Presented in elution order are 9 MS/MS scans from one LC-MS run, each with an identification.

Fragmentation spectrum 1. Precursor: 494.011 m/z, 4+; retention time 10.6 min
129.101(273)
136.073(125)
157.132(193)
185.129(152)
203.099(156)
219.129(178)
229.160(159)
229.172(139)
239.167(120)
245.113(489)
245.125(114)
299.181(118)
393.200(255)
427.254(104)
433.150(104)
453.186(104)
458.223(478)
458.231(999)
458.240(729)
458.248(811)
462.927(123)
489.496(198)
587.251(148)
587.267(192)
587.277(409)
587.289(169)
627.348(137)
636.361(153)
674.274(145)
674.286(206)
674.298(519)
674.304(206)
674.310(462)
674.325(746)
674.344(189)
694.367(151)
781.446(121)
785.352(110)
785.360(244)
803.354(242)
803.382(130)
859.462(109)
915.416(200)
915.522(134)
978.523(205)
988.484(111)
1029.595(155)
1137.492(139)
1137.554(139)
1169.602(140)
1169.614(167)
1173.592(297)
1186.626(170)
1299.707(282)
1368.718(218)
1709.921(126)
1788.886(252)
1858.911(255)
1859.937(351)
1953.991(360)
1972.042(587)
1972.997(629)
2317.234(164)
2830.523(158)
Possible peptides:
1. LAEQM(+15.99)RKIALESEGRPE: 90%
Peak annotations:
157.132: a2
185.129: b2
245.113: y2
427.254: int. IALE
458.240: y4
462.927: b12(3+)
587.277: y5
674.310: y6
785.352: y7-H2O
803.354: y7
1299.707: b11
1368.718: b12-H2O
1788.886: y15
1859.937: y16
1972.997: precursor

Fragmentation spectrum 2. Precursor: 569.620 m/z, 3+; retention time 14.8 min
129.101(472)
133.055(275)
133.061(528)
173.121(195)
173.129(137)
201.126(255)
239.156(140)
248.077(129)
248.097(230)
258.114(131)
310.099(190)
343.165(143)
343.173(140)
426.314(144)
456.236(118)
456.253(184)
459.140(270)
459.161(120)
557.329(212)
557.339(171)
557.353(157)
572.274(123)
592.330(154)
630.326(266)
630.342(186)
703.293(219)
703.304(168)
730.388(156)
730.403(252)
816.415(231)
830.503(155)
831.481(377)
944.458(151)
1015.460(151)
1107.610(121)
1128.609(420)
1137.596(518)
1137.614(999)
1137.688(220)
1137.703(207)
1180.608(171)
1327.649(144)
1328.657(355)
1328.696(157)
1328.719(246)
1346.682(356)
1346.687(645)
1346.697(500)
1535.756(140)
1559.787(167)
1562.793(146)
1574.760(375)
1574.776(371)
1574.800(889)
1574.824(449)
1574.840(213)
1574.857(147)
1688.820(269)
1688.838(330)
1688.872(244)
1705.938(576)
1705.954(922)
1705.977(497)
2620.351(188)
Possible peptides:
1. IAKIMKGEADAMSLDGG: 99%
Peak annotations:
133.061: y2
258.114: int. GEA
343.165: y4-H2O
426.314: b4
557.353: b5
630.326: b12(2+)
730.388: b14(2+)
816.415: b16(2+)
1128.609: b11
1328.657: b13-H2O
1346.682: b13
1574.800: b15

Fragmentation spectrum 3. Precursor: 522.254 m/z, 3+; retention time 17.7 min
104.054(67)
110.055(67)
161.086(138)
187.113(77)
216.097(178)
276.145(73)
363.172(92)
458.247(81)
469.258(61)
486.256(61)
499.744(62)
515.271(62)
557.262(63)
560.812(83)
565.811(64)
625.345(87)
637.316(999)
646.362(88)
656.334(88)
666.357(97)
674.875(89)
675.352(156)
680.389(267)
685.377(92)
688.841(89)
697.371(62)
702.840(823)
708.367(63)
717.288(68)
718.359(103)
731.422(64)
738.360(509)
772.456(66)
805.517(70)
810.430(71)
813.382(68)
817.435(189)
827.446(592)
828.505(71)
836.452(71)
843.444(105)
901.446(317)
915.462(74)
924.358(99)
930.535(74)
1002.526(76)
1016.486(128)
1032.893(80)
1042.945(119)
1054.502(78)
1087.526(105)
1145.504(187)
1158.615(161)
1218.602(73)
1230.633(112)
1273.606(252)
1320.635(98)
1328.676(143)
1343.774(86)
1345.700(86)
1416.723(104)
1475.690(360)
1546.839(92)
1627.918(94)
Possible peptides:
1. EGRMDAEKVEKMAA: 90%
Peak annotations:
104.054: imm. M
161.086: y2
486.256: int. EKVE
499.744: b9-H2O(2+)
637.316: b11(2+)
702.840: b12(2+)
718.359: y13(2+)
738.360: b13(2+)
1016.486: b9
1145.504: b10
1273.606: b11
1475.690: b13

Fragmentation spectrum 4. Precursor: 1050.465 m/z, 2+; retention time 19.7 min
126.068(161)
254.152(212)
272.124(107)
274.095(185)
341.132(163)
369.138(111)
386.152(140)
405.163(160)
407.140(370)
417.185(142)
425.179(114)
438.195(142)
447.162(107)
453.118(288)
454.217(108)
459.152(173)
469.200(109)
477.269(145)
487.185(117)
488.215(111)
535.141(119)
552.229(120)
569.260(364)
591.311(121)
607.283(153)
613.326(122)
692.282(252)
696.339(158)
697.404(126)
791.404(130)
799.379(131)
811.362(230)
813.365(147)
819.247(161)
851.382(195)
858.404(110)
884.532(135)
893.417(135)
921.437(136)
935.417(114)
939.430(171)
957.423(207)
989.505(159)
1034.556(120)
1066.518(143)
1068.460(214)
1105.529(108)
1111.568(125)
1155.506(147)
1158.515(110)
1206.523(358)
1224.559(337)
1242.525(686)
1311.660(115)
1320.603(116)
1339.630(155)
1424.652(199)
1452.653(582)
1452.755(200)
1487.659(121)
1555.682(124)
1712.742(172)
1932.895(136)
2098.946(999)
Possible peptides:
1. FPEPPQDQESSPIENDSSP: 99%
Peak annotations:
272.124: y3-H2O
405.163: y4
438.195: int. PPQD
469.200: int. PQDQ
569.260: int. PIEND
696.339: b6
811.362: b7
858.404: y8
921.437: b8-H2O
939.430: b8
1068.460: b9
1155.506: b10
1224.559: b11-H2O
1242.525: b11
1339.630: b12
1452.653: b13

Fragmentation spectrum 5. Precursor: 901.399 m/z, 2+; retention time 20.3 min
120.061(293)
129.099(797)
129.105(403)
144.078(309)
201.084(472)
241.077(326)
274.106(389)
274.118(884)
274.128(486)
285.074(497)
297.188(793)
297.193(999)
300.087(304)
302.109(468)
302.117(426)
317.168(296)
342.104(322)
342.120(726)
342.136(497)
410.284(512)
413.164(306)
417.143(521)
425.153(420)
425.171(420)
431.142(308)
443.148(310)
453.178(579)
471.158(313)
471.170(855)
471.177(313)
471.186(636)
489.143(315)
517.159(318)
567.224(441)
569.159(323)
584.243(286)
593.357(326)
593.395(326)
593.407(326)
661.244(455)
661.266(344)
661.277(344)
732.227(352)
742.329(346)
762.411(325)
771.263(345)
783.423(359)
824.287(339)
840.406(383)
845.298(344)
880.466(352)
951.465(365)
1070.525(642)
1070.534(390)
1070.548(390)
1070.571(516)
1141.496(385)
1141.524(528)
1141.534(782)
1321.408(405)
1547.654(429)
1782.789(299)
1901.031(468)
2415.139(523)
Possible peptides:
1. DWDEDAPAKIPDEEAT: 90%
Peak annotations:
120.061: y1
274.118: a2
302.117: b2
417.143: b3
661.266: y6
732.227: b6
742.329: y14-NH3(2+)
1070.534: y10
1141.524: b10
1141.534: y11

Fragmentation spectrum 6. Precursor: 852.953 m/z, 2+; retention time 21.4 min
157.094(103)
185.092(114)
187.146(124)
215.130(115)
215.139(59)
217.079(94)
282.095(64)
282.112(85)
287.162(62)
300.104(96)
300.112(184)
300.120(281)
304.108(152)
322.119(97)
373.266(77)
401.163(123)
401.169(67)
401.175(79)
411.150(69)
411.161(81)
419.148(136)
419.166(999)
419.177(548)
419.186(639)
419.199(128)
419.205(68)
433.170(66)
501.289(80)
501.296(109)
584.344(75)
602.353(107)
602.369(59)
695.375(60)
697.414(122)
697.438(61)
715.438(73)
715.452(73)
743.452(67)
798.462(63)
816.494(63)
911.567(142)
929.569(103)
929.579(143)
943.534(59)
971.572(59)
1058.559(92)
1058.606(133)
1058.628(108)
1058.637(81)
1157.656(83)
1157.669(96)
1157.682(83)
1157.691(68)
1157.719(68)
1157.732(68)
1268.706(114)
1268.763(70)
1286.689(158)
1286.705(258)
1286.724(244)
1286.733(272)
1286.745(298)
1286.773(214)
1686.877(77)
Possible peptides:
1. TLTGKTITLEVEPSDT: 99%
Peak annotations:
187.146: a2
215.139: b2
217.079: y2-H2O
282.112: int. PSD-H2O
300.120: int. PSD
304.108: y3-H2O
322.119: y3
401.169: y4-H2O
419.177: y4
501.296: b5
584.344: b6-H2O
602.353: b6
695.375: y13(2+)
697.414: b7-H2O
715.438: b7
798.462: b8-H2O
816.494: b8
911.567: b9-H2O
929.569: b9
1058.606: b10
1157.682: b11
1268.706: b12-H2O
1286.724: b12

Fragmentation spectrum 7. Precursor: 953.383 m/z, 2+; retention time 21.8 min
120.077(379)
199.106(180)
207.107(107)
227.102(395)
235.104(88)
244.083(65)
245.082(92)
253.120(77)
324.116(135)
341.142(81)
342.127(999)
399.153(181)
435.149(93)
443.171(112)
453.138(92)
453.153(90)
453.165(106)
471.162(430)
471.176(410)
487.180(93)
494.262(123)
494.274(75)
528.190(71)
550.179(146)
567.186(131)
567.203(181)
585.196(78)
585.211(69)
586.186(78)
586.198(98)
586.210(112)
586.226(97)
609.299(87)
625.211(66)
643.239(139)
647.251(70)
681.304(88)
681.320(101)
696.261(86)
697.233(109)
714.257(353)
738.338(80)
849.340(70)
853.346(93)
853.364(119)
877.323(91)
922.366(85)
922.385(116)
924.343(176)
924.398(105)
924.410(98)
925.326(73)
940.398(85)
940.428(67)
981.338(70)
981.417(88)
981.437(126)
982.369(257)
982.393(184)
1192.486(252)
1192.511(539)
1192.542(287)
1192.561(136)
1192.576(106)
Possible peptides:
1. ENPEDEPLGPEDEDSFS: 90%
Peak annotations:
235.104: y2-H2O
253.120: y2
324.116: b3-NH3
341.142: b3
342.127: int. PED
399.153: int. GPED
453.165: b4-NH3
471.176: int. PEDE
494.262: int. PLGPE
567.203: b5-H2O
585.211: b5
586.198: int. PEDED
681.304: int. PEDEPL
696.261: b6-H2O
697.233: b6-NH3
714.257: b6
924.398: b8
925.326: y8
981.417: b9
982.369: y9
1192.511: y11

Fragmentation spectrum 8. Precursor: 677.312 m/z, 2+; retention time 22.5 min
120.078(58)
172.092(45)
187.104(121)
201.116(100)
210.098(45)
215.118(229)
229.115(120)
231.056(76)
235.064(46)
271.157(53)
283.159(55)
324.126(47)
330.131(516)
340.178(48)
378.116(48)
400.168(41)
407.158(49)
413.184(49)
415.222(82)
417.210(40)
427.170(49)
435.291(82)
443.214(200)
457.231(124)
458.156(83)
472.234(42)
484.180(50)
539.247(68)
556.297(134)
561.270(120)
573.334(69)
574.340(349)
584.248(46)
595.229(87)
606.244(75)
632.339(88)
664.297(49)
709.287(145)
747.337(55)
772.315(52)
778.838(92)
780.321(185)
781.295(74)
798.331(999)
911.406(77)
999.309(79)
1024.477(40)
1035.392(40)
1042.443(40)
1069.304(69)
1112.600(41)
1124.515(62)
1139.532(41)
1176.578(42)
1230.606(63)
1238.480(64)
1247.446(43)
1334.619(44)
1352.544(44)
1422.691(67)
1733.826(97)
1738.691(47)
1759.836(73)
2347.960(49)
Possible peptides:
1. DVDLIPMNDHNA: 90%
Peak annotations:
187.104: a2
229.115: int. DL
324.126: y3-NH3
330.131: b3
415.222: a4
443.214: b4
556.297: b5
561.270: y10-H2O(2+)
595.229: int. PMNDH
780.321: y7-H2O
781.295: y7-NH3
798.331: y7
911.406: y8
1024.477: y9
1139.532: y10

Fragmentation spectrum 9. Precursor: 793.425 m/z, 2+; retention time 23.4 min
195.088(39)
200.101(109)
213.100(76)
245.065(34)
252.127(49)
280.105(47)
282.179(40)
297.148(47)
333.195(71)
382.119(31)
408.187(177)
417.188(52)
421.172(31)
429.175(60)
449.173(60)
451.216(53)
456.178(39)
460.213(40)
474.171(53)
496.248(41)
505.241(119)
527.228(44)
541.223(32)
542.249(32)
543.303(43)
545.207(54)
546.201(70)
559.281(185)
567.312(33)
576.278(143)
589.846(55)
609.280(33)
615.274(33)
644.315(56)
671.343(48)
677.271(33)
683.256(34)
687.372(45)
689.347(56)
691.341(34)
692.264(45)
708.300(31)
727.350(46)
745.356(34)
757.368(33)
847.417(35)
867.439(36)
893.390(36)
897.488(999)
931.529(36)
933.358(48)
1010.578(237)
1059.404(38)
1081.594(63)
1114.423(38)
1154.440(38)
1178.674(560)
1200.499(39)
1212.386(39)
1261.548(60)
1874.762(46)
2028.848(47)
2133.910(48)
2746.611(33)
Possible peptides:
1. (-17.03)-QPAQPALPIQPEGTR: 90%
Peak annotations:
200.101: int. AQ
252.127: a3
282.179: int. PAL
333.195: y3
408.187: b4
505.241: b5
542.249: y5-NH3
559.281: y5
576.278: b6
589.846: y11(2+)
671.343: b7-H2O
689.347: b7
897.488: y8
1010.578: y9
1081.594: y10
1178.674: y11

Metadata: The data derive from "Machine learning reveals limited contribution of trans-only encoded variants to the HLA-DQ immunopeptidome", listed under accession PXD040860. Source organism: Homo sapiens. Recorded for this sample: run type: fraction series; strain: IHW09031; material: HLA-homozygous B lymphoblastoid cells; medium: RPMI with 15% fetal bovine serum and sodium pyruvate; extract: HLA-DQ-bound peptides (SPVL3 antibody affinity eluate); fraction: RP-HPLC fraction 20. No protease digestion was performed before the peptides were measured. Instrument = TripleTOF 5600.